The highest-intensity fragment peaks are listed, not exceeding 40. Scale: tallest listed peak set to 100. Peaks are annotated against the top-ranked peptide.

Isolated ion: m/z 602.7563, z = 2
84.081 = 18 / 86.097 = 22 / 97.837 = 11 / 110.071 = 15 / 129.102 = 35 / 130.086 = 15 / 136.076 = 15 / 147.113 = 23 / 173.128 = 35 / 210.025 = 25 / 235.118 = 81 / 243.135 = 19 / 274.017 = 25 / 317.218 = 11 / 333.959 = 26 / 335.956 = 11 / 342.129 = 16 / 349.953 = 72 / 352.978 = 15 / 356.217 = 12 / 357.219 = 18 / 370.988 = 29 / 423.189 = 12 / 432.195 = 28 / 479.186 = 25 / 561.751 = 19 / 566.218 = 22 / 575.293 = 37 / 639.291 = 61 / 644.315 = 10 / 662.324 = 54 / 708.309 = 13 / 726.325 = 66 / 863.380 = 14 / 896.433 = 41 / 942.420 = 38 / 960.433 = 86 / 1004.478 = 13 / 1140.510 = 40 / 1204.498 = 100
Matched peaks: 1204.50 prec | 960.43 y8 | 726.33 y6 | 639.29 y5 | 662.32 y6-CH4SO | 896.43 y8-CH4SO | 942.42 y8-H2O | 575.29 y5-CH4SO | 432.20 y7++ | 479.19 b4 | 566.22 b5 | 342.13 b3 | 136.08 immonium Y | 110.07 immonium H | 863.38 y7 | 708.31 y6-H2O | 423.19 y7-H2O++
Sequence: [+27.9949]-TDPHSPGM[+15.9949]YR
Reliability: 35%
Observed mass: 1203.498 Da

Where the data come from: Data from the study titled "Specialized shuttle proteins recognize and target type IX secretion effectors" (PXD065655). Taxonomy: Flavobacterium johnsoniae. The sample: strain: CJ1827 (streptomycin-resistant derivative of ATCC 17061); material: cell lysate; medium: Casitone Yeast Extract (CYE); extract: anti-GFP co-immunoprecipitation after DSSO cross-linking. The digestion used trypsin. Instrument for these spectra: Q Exactive Plus. Charge deconvolution was applied to those fragments whose charge was readable.